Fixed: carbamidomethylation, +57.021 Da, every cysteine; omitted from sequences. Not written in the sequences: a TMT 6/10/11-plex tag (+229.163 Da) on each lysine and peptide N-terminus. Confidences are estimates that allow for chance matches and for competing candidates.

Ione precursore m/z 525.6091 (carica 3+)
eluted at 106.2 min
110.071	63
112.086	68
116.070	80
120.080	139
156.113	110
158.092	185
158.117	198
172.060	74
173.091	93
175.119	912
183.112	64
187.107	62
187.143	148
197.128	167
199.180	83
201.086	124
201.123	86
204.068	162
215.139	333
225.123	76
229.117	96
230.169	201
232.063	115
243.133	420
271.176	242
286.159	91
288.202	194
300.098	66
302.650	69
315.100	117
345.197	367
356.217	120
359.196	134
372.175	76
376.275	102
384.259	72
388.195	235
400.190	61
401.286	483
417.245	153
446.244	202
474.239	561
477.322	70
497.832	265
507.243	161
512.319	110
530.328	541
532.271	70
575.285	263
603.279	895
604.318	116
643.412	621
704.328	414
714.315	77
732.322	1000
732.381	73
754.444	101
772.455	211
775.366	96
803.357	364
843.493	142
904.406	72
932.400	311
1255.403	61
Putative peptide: DEEEAELELLR (confident)
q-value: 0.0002; Protein: DNA polymerase delta subunit 4 (POLD4, Q9HCU8); Location: 40-50; Species: Homo sapiens; Measured neutral mass: 1573.805 Da; Order not fixed by the main ion series: none
Peak assignments: 732.322: b(4); 175.119: y(1); 603.279: b(3); 643.412: y(5); 474.239: b(2); 530.328: y(4); 401.286: y(3); 243.133: EL internal; 704.328: a(4); 345.197: b(1); 803.357: b(5); 215.139: EL-CO internal; 932.400: b(6); 575.285: a(3); 271.176: y(2)-NH3; 772.455: y(6); 446.244: a(2); 230.169: whole tag; 288.202: y(2); 158.092: y(1)-NH3; 843.493: y(7); 201.086: EA internal; 356.217: LEL internal; 512.319: y(4)-H2O; 754.444: y(6)-H2O; 775.366: a(5); 173.091: EA-CO internal; 714.315: b(4)-H2O; 225.123: EL-H2O internal; 372.175: ELE internal; 384.259: y(3)-NH3; 904.406: a(6); 112.086: immonium R-NH3

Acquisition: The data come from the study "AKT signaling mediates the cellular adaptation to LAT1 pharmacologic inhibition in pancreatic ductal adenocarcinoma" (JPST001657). The biological material was derived from Homo sapiens. Sample details: strain: MIA PaCa-2; material: cells. Protein digestion was performed with trypsin. Note that the instrument was Q Exactive.